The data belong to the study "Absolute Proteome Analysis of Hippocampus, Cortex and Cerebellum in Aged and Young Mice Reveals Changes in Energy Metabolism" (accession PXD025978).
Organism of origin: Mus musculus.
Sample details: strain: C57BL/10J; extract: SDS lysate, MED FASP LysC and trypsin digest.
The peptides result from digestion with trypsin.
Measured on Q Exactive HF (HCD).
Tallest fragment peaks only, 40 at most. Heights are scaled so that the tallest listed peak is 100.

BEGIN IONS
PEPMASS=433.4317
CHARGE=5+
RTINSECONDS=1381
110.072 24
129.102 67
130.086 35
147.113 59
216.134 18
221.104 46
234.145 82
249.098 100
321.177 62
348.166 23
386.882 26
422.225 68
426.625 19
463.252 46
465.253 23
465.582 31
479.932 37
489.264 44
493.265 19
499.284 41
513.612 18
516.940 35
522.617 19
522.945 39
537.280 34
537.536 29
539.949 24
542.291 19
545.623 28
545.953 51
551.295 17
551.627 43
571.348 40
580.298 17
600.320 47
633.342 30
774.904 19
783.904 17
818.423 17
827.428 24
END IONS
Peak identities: y1 at 147.113, y2 at 234.145, y3 at 321.177, y4 at 422.225, y5 at 493.265, y6 at 580.298, y16+++ at 551.295, y17+++ at 600.320, y18+++ at 633.342, y1-H2O at 129.102, y1-NH3 at 130.086, y2-H2O at 216.134, b2-NH3 at 249.098, b3-NH3 at 348.166, b14-NH3++ at 783.904, b15-NH3++ at 827.428, immonium H at 110.072
Ranking: {"QHVFLRTTGRQSATSATSSK": "90%"}
Monoisotopic mass: 2162.1192 Da; Precursor error: +1.3 ppm; Share of listed intensity explained: 49%; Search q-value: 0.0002; Source protein: Inositol 1,4,5-trisphosphate-gated calcium channel ITPR1 (Itpr1, P11881); Location: 260-279; Residues the ladder does not order: Q1-H2, L5-T14